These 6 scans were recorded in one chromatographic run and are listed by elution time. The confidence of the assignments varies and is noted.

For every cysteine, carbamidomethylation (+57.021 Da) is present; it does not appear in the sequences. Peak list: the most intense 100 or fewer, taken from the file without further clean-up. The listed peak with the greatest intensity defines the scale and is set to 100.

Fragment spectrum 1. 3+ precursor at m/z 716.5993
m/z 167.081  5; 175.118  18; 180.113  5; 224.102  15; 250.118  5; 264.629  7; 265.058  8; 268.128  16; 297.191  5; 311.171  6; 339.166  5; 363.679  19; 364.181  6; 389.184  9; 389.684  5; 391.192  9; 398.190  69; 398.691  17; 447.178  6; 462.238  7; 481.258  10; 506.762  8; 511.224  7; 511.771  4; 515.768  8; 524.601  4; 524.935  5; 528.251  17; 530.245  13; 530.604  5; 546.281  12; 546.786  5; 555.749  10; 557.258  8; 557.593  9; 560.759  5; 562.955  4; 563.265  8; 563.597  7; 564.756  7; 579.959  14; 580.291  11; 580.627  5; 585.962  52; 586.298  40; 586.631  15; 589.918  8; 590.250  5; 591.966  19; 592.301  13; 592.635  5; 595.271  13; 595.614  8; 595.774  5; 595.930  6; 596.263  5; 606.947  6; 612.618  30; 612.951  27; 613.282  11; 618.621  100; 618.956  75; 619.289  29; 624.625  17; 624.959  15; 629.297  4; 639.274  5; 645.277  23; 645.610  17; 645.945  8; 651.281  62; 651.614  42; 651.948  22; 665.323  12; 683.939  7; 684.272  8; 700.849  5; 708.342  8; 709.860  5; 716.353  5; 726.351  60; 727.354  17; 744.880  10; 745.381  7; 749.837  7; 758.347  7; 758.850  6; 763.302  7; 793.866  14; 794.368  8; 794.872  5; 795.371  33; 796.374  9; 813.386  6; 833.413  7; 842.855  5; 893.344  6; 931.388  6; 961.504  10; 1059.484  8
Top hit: S[Phospho]PTAS[Phospho]EKS[Phospho]VKS[Phospho]PTHSER
Match probability: 0.90
Close rivals: -
Ions assigned: y7-H3PO4²⁺ 398.190; y6 726.351; y7-H3PO4 795.371; y6²⁺ 363.679; y1 175.118; y7-H3PO4²⁺ M+1 398.691; y6 M+1 727.354; y4 528.251; b3-H3PO4 268.128; y10-H3PO4²⁺ 595.271; y7-H3PO4 M+1 796.374; y3 391.192; b2 265.058; prec-H3PO4³⁺ M+1 684.272; y6-H2O 708.342; b7-H3PO4 763.302; prec-H3PO4³⁺ 683.939; y4²⁺ 264.629; y8²⁺ 511.224; y8-H3PO4²⁺ 462.238; y6²⁺ M+1 364.181; y7²⁺ 447.178; y7 893.344; y14-H3PO4²⁺ 842.855; b4-H3PO4 339.166; y10-H3PO4²⁺ M+1 595.774; b2-H3PO4 167.081; y9²⁺ 560.759; y5 629.297; y9-H3PO4²⁺ 511.771

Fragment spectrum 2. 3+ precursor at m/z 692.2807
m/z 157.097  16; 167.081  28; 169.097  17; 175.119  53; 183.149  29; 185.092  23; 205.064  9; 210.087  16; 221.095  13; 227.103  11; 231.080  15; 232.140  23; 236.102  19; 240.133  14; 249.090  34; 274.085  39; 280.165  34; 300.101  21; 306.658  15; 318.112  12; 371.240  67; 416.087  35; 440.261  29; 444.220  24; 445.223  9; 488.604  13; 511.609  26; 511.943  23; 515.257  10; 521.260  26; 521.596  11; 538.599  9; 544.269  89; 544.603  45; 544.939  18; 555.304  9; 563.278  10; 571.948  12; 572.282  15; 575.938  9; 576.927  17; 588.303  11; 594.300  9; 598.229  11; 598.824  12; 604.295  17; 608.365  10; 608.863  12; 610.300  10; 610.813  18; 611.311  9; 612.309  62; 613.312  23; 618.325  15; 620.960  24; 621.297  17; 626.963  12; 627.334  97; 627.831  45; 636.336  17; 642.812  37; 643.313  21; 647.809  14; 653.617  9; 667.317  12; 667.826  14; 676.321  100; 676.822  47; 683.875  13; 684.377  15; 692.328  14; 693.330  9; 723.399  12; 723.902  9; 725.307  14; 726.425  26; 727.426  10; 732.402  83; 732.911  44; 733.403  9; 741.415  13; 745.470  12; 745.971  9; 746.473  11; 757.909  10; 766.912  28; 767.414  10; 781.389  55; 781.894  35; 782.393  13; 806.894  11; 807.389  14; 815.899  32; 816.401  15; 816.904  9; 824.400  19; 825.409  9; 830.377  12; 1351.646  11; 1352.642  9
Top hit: M[Oxidation]TS[Phospho]PIGSGS[Phospho]EKSAKS[Phospho]PVR
Match probability: 0.90
Close rivals: M[Oxidation]TS[Phospho]PIGS[Phospho]GSEKSAKS[Phospho]PVR 0.05
Ions assigned for the first candidate: y13-H3PO4²⁺ 676.321; y3 371.240; y15-H3PO4²⁺ 781.389; y1 175.119; y13-H3PO4²⁺ M+1 676.822; y15-H3PO4²⁺ M+1 781.894; b3 416.087; b2 249.090; y4-H3PO4 440.261; y7-H3PO4 726.425; b2-CH4SO 185.092; y7 824.400; y11-H3PO4²⁺ 604.295; b2-H2O 231.080; y13²⁺ 725.307; y12-H3PO4²⁺ 647.809; a2 221.095; y15-H3PO4²⁺ M+2 782.393; b3-H3PO4 318.112; y15²⁺ 830.377; y7-H3PO4 M+1 727.426; y7 M+1 825.409

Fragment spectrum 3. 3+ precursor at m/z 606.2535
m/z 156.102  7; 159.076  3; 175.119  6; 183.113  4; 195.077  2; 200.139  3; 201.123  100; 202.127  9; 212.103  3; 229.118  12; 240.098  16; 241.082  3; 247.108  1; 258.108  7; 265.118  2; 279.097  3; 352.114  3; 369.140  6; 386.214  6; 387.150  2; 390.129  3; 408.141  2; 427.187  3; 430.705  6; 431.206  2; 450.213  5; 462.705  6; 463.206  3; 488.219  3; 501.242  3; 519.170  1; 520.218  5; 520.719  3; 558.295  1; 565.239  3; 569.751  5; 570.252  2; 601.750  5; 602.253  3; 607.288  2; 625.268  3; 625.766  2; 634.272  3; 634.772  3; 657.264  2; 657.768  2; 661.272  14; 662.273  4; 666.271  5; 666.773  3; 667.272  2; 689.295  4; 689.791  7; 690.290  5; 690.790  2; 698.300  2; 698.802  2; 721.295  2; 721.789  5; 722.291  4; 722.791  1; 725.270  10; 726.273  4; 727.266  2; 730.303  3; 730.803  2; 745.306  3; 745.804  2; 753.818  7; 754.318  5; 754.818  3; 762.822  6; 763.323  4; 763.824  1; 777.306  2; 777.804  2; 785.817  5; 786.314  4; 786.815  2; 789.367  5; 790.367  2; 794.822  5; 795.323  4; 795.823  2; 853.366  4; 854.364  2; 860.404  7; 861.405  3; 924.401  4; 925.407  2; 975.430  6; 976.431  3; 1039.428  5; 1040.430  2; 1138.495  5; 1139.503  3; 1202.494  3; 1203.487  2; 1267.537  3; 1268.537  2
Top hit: DIQ[Deamidated]QEYDAKCDQM[Oxidation]R
Match probability: 0.98
Close rivals: -
Ions assigned: a2 201.123; y5-CH4SO 661.272; b2 229.118; y5 725.270; a2 M+1 202.127; y7-CH4SO 860.404; Q[Deamidated]Q internal 258.108; Q[Deamidated]QE-H2O internal 369.140; y7²⁺ 462.705; y8-CH4SO 975.430; y12-CH4SO²⁺ 762.822; y1 175.119; y7-CH4SO²⁺ 430.705; y3-CH4SO 386.214; y6-CH4SO 789.367; y12²⁺ 794.822; y9²⁺ 601.750; y10²⁺ 666.271; y11-NH3²⁺ 721.789; y3 450.213; y9-CH4SO²⁺ 569.751; y8²⁺ 520.218; y12-H2O²⁺ 785.817; y9-CH4SO 1138.495; y8 1039.428; y12-H2O²⁺ M+1 786.314; y6 853.366; y7 924.401; y11-NH3²⁺ M+1 722.291; y12-CH4SO²⁺ M+1 763.323; y12²⁺ M+1 795.323; y5-CH4SO M+1 662.273; y5 M+1 726.273; y10²⁺ M+1 666.773; y10-CH4SO 1267.537; y7-CH4SO M+1 861.405; y4-CH4SO 501.242; y7²⁺ M+1 463.206; y8-CH4SO M+1 976.431; AK internal 200.139; y8-CH4SO²⁺ 488.219; y4 565.239; y10-CH4SO²⁺ 634.272; y9-CH4SO M+1 1139.503; YD internal 279.097; y6²⁺ 427.187; y9²⁺ M+1 602.253; y8²⁺ M+1 520.719; y9 1202.494; EYD-H2O internal 390.129; y10-CH4SO²⁺ M+1 634.772; y11²⁺ 730.303; y9-CH4SO²⁺ M+1 570.252; y8 M+1 1040.430; y11-CH4SO²⁺ 698.300; y11-H2O²⁺ 721.295; Q[Deamidated]QE internal 387.150; y10-CH4SO M+1 1268.537; y6-CH4SO M+1 790.367; y11²⁺ M+1 730.803; y12-H2O²⁺ M+2 786.815; y11-CH4SO²⁺ M+1 698.802; y10-H2O²⁺ 657.264; y7 M+1 925.407; y7-CH4SO²⁺ M+1 431.206; y12²⁺ M+2 795.823; y10-H2O²⁺ M+1 657.768; y6 M+1 854.364; EYD internal 408.141; y10²⁺ M+2 667.272; y12-CH4SO²⁺ M+2 763.824; y11-NH3²⁺ M+2 722.791

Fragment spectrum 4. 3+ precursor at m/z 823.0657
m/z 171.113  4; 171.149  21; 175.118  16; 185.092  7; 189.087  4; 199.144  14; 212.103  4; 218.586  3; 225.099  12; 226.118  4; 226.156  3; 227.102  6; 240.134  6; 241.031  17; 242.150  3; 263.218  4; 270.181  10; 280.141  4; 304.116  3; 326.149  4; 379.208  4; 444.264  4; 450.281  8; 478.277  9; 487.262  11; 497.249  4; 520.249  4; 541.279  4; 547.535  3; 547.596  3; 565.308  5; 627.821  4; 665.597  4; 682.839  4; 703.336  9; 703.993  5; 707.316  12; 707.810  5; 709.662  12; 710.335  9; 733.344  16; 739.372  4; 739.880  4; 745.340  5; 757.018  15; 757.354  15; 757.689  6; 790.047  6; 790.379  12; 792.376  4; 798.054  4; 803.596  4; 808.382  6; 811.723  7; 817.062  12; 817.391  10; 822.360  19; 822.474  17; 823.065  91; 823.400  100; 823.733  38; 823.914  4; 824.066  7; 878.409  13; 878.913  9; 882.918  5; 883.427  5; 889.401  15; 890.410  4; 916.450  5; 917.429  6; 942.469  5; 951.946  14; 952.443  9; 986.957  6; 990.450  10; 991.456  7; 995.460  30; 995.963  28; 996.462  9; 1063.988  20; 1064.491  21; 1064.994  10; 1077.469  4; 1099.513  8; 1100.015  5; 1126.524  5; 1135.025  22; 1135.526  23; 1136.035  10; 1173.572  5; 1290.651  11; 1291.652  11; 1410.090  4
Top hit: VVAAHSFKVDNSSLTGESEPQSR + a sodium ion in place of a proton (+21.982 Da) (site open)
Match probability: 0.90
Close rivals: -
Ions assigned: prec³⁺ M+1 823.400; prec³⁺ 823.065; prec³⁺ M+2 823.733; y18²⁺ 995.460; y18²⁺ M+1 995.963; y21²⁺ M+1 1135.526; y21²⁺ 1135.025; a2 171.149; y19²⁺ M+1 1064.491; y19²⁺ 1063.988; y20³⁺ 733.344; y1 175.118; y21³⁺ 757.018; y8 889.401; y21³⁺ M+1 757.354; b2 199.144; y17²⁺ 951.946; y16²⁺ 878.409; y22³⁺ M+1 790.379; prec-H2O³⁺ 817.062; HS internal 225.099; y4 487.262; y19²⁺ M+2 1064.994; b3 270.181; y21²⁺ M+2 1136.035; y9 990.450; prec-H2O³⁺ M+1 817.391; y18²⁺ M+2 996.462; y17²⁺ M+1 952.443; y6 703.336; b5 478.277; y16²⁺ M+1 878.913; y20²⁺ 1099.513; a5 450.281; y9 M+1 991.456; prec³⁺ M+3 824.066; y22³⁺ 790.047; y21³⁺ M+2 757.689; EP internal 227.102; b6 565.308; y20²⁺ M+1 1100.015; b11-NH3 1173.572; b14²⁺ 739.372; VAAH internal 379.208; PQ internal 226.118; AAH internal 280.141; y8 M+1 890.410; b14²⁺ M+1 739.880; VA internal 171.113; VAA internal 242.150

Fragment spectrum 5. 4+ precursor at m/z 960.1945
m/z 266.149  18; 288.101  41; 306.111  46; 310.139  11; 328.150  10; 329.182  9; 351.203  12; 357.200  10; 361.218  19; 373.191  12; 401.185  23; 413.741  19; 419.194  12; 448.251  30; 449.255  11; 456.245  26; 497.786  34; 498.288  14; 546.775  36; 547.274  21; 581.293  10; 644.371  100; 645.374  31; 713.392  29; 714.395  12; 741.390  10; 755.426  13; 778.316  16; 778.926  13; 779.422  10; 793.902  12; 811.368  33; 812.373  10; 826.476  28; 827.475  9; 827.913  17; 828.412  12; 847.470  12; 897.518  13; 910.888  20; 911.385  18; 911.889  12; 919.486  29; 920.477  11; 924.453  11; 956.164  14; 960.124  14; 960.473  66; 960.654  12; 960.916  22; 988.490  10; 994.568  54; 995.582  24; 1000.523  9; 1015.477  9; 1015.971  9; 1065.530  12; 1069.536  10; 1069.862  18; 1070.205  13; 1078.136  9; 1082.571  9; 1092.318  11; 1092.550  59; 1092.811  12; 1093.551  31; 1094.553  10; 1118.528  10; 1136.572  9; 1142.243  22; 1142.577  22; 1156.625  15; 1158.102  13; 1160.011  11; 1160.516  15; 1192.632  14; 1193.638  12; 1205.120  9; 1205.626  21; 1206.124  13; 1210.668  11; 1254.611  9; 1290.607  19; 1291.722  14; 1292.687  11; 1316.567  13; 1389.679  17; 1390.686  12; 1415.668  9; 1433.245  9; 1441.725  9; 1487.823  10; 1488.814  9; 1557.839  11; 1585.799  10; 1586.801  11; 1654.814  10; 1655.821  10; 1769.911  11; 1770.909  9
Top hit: AM[Oxidation]SLQCAPTEKPLSDTIKS[Phospho]PVVS[Phospho]EPAIS[Phospho]PVSSVR
Match probability: 0.45
Close rivals: AM[Oxidation]SLQCAPTEKPLS[Phospho]DTIKSPVVS[Phospho]EPAIS[Phospho]PVSSVR 0.25; AM[Oxidation]SLQCAPT[Phospho]EKPLSDTIKSPVVS[Phospho]EPAIS[Phospho]PVSSVR 0.10; AM[Oxidation]SLQCAPTEKPLSDT[Phospho]IKSPVVS[Phospho]EPAIS[Phospho]PVSSVR 0.05; something unlisted 0.15
Ions assigned for the first candidate: y6 644.371; y10 1092.550; y10-H3PO4 994.568; b3 306.111; b3-H2O 288.101; y10²⁺ 546.775; y10-H3PO4²⁺ 497.786; y7 811.368; y6 M+1 645.374; y10 M+1 1093.551; y4 448.251; y7-H3PO4 713.392; y8-H3PO4 826.476; PTEK internal 456.245; b4-H2O 401.185; y10²⁺ M+1 547.274; y12-H3PO4 1290.607; y8-H3PO4²⁺ 413.741; y3 361.218; y13-H3PO4 1389.679; b7 778.316; y10-H3PO4²⁺ M+1 498.288; y9-H3PO4 897.518; y13-H3PO4 M+1 1390.686; b4 419.194; y7-H3PO4 M+1 714.395; y8 924.453; PTE-H2O internal 310.139; y15-H3PO4 M+1 1586.801; y4 M+1 449.255; y15-H3PO4 1585.799; y10 M+2 1094.553; y7 M+1 812.373; y7-H3PO4²⁺ 357.200; PTE internal 328.150; y8-H3PO4 M+1 827.475; SLQ internal 329.182

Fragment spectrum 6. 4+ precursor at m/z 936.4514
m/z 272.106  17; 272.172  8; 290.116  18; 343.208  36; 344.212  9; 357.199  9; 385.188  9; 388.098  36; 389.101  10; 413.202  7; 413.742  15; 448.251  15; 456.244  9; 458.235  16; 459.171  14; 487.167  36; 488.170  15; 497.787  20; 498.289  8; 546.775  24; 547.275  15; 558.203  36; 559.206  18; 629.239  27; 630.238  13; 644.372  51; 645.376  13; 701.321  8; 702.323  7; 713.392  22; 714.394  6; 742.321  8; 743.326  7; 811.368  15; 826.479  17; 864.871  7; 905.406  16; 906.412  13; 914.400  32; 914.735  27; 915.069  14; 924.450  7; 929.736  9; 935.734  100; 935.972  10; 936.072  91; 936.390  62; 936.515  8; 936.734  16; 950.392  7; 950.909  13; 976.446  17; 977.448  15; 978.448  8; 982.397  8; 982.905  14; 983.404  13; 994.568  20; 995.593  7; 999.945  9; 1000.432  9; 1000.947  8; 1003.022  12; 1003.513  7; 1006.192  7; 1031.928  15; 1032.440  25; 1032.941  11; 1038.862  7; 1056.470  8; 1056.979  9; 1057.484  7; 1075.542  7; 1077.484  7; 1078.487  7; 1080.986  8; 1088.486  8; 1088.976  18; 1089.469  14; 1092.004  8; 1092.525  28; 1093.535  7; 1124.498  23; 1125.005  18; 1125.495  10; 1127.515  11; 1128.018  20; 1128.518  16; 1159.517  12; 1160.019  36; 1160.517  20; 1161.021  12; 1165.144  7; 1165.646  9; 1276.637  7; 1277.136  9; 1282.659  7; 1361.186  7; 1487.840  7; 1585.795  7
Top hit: AMSLQCAPTEKPLSDTIKS[Phospho]PVVSEPAIS[Phospho]PVSSVR with an M+1 precursor
Match probability: 0.45
Close rivals: AMSLQCAPTEKPLSDTIKSPVVS[Phospho]EPAIS[Phospho]PVSSVR with an M+1 precursor 0.10; AMSLQCAPTEKPLS[Phospho]DTIKSPVVSEPAIS[Phospho]PVSSVR with an M+1 precursor 0.10; AMSLQCAPT[Phospho]EKPLSDTIKSPVVSEPAIS[Phospho]PVSSVR with an M+1 precursor 0.10; something unlisted 0.25
Ions assigned for the first candidate: y6 644.372; y3-H2O 343.208; y10²⁺ 546.775; y7-H3PO4 713.392; y10-H3PO4 994.568; y10-H3PO4²⁺ 497.787; b3 290.116; b3-H2O 272.106; y8-H3PO4 826.479; y7 811.368; y8-H3PO4²⁺ 413.742; y10²⁺ M+1 547.275; y4 448.251; y6 M+1 645.376; PTEK internal 456.244; b4-H2O 385.188; y7-H3PO4²⁺ 357.199; y3-H2O M+1 344.212; b24-H3PO4²⁺ M+1 1277.136; y10-H3PO4²⁺ M+1 498.289; y8 924.450; b24-H3PO4²⁺ 1276.637; PLSD internal 413.202; y15-H2O 1585.795; y7-H3PO4 M+1 714.394

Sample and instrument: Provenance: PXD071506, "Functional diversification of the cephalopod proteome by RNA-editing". The study's record names Homo sapiens and Doryteuthis pealeii. The digestion used trypsin. MS/MS on Orbitrap Exploris 480, fragmentation by HCD.